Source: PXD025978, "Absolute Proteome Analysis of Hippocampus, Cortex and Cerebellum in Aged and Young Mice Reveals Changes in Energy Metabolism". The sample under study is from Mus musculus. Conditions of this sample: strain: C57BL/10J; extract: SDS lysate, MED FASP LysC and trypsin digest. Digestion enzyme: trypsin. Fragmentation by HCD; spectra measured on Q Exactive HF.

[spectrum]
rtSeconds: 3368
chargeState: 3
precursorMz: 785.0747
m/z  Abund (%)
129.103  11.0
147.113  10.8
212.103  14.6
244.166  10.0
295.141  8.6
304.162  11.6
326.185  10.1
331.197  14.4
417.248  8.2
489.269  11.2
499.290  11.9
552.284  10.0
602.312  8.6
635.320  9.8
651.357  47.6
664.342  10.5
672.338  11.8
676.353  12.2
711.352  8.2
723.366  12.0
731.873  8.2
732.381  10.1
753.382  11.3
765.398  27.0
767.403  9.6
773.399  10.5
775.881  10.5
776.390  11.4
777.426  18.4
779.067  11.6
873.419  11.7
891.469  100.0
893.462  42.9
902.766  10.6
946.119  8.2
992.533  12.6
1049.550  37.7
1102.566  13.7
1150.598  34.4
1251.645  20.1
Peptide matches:
  STARFTLNPNTTGVQNPHIER: very high
Modified residues: none
Chemical formula: C100H161N33O33
Calculated mass: 2352.1935 Da
Matched intensity: 70%
From protein: Dual specificity mitogen-activated protein kinase kinase 4 (Map2k4, P47809)
Position in protein: 53-73
Species: Mus musculus
Peak labels: 304.162 = y2+, 417.248 = y3+, 651.357 = y5+, 326.185 = y5++, 765.398 = y6+, 893.462 = y7+, 992.533 = y8+, 1049.550 = y9+, 1150.598 = y10+, 1251.645 = y11+, 731.873 = y13++, 664.342 = b6+, 777.426 = b7+, 891.469 = b8+, 1102.566 = b10+, 602.312 = b11++, 723.366 = y13-NH3++, 672.338 = b13-H2O++, 779.067 = p-H2O+++, 212.103 = int. NP, 732.381 = y13++ 13C